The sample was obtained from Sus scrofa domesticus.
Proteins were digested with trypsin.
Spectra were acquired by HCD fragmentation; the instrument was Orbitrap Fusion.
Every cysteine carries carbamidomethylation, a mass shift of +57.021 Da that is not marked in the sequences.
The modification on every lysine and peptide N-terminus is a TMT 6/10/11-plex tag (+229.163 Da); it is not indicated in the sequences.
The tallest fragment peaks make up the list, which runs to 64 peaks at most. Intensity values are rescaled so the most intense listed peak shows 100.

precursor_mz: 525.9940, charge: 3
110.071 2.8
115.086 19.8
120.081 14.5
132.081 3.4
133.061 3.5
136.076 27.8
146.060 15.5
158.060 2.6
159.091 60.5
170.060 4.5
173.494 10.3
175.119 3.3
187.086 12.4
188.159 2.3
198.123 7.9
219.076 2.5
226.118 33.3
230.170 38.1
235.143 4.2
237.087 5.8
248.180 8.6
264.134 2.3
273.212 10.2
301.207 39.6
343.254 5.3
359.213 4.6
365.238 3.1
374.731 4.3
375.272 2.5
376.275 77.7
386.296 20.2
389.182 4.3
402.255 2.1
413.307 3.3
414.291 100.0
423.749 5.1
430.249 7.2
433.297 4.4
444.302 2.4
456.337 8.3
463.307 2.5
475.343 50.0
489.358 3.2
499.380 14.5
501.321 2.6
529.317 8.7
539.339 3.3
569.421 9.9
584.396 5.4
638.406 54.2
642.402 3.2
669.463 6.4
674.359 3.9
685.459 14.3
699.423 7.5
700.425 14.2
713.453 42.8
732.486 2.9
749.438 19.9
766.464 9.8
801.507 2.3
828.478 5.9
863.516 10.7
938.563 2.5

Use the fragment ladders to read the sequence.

The precursor at m/z 525.9940, charge 3+, has a neutral mass of 1574.960 Da.

y series from the C-terminal end, starting value H2O + H+ (19.018):
y1 376.275: +357.257 = K(+229.16)
y2 475.343: +99.068 = V
y3 638.406: +163.063 = Y
y4 766.464: +128.058 = Q
y5 863.516: +97.052 = P
Last y ion to whole peptide (MH+): 712.45 = a gap (residues unknown)

The b ladder begins at 1.007 (a proton) and is read from the N-terminus:
b1 301.207: +300.200 = A with the terminal +229.16
b2 414.291: +113.084 = L/I
b4 713.453: +299.162 = a gap that fits L/I + W (order open)
b6 938.563: +225.110 = a gap that fits P + Q (order open)
Subtracting water and the last b ion from MH+: 619.39 = a gap (residues unknown)

Combined: AL<gap 299.162>PQYVK. These steps give only the mass of each gap. I and L are not distinguished.

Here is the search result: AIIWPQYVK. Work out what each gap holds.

299.162: IW, 299.163 by calculation
The peptide's calculated mass is 1574.959 Da.

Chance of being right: 0.99
What each peak is: immonium Y at 136.076, immonium W at 159.091, internal PQ-CO at 198.123, internal PQ at 226.118, tag ion at 230.170, a1 at 273.212, b1 at 301.207, y1 at 376.275, a2 at 386.296, internal PQY at 389.182, b2 at 414.291, y5-NH3^2 at 423.749, y2 at 475.343, a3 at 499.380, y3 at 638.406, a4 at 685.459, b4 at 713.453, y4-NH3 at 749.438, y4 at 766.464, y5 at 863.516, b6 at 938.563